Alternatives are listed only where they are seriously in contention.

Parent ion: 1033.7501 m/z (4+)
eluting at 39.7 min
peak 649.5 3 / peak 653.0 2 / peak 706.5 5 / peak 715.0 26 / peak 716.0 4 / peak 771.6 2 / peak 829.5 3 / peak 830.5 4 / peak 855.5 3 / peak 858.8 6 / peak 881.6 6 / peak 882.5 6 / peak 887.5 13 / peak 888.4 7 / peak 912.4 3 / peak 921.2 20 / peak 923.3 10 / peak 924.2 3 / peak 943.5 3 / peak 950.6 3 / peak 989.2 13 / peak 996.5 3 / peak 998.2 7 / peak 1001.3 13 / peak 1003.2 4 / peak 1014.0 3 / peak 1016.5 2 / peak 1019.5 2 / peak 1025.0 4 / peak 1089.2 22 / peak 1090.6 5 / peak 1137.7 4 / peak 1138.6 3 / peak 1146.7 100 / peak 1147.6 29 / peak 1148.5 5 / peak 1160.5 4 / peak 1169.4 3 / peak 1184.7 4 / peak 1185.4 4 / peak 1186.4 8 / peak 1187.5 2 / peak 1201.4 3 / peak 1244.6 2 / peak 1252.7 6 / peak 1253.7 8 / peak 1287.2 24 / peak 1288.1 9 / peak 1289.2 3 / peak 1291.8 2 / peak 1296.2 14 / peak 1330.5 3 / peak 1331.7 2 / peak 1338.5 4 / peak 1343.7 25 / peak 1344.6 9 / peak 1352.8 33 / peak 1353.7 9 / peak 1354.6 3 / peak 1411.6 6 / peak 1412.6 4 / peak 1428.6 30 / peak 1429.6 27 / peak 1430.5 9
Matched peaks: 887.5: y8 | 1244.6: y11 | 1428.6: y13 | 715.0: y13++ | 921.2: y17++ | 950.6: b4 | 923.3: b12++ | 989.2: b13++ | 1089.2: b15++ | 1146.7: b16++ | 1252.7: b18++ | 1296.2: b19++ | 1352.8: b20++ | 1253.7: b30+++ | 1287.2: b19-H2O++ | 1343.7: b20-H2O++ | 1186.4: b17-H2O++ or b17-NH3++ | 888.4: y8 M+1 | 1429.6: y13 M+1
Match: (tmt)-DFTK(tmt)PQQC(nem)GAGEMAEDPDSIPSTQQPHAAHNQL
Est. probability: 0.99
Theoretical neutral mass: 4130.9468 Da | Backbone bonds with an ion: 11 of 32 | Measured neutral mass: 4130.971 Da

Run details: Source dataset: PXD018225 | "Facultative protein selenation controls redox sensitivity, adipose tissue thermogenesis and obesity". The biological material was derived from Mus musculus. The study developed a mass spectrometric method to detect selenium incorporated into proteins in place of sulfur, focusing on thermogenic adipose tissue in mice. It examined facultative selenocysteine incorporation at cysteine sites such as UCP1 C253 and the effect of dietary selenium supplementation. The digesting enzyme was trypsin. Which instrument and fragmentation? LTQ Orbitrap Velos and CID. Expect fragment mass errors of up to 0.5 m/z.